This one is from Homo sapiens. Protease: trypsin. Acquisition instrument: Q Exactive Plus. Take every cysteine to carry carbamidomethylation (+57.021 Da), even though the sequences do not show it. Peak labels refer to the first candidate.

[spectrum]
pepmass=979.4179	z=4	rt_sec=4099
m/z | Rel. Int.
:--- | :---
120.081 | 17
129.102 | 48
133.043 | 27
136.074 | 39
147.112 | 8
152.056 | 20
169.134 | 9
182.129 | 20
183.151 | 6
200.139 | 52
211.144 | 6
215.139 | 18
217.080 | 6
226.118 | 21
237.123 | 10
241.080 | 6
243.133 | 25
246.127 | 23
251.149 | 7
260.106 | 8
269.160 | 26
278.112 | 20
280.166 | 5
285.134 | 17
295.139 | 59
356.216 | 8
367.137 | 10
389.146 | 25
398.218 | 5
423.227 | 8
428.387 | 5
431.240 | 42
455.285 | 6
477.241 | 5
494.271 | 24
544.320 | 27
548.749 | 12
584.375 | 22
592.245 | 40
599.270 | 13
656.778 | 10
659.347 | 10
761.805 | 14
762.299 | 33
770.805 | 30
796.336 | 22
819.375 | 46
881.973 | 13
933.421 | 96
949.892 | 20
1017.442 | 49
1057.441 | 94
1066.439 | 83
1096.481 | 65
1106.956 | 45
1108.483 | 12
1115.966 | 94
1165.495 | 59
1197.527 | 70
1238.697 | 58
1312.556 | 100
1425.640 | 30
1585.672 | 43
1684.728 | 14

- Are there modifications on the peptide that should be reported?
  Yes, this peptide has phosphorylation on S3.

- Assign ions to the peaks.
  {"120.081": "Imm-F", "129.102": "y1-H2O", "133.043": "Imm-C(cam)", "136.074": "Imm-Y", "147.112": "y1", "182.129": "b2-H2O", "200.139": "b2", "217.080": "internal-DT", "226.118": "internal-PQ", "251.149": "internal-LH", "260.106": "internal-VC", "269.160": "b3-H3PO4", "278.112": "internal-YN", "285.134": "internal-HF", "367.137": "b3", "389.146": "internal-CLD", "398.218": "internal-LHF", "431.240": "y3", "494.271": "b5-H3PO4", "544.320": "y4", "548.749": "y8++", "592.245": "b5", "599.270": "y9++", "656.778": "y10++", "659.347": "y5", "819.375": "y6", "933.421": "y7", "1017.442": "b18-H3PO4++", "1066.439": "b18++", "1096.481": "y8", "1106.956": "b19-H2O++", "1108.483": "y27+++", "1115.966": "b19++", "1165.495": "b20++", "1197.527": "y9", "1312.556": "y10", "1425.640": "y11", "1585.672": "y12", "1684.728": "y13"}

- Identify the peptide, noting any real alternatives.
  1) AKS[Phospho]PQPPVEEEDEHFDDTVVCLDTYNCDLHFK - 0.99

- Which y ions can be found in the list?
  y1, y3, y4, y5, y6, y7, y8, y9, y10, y11, y12, y13 and y27.

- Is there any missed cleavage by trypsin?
  1, on the C-terminal side of K2.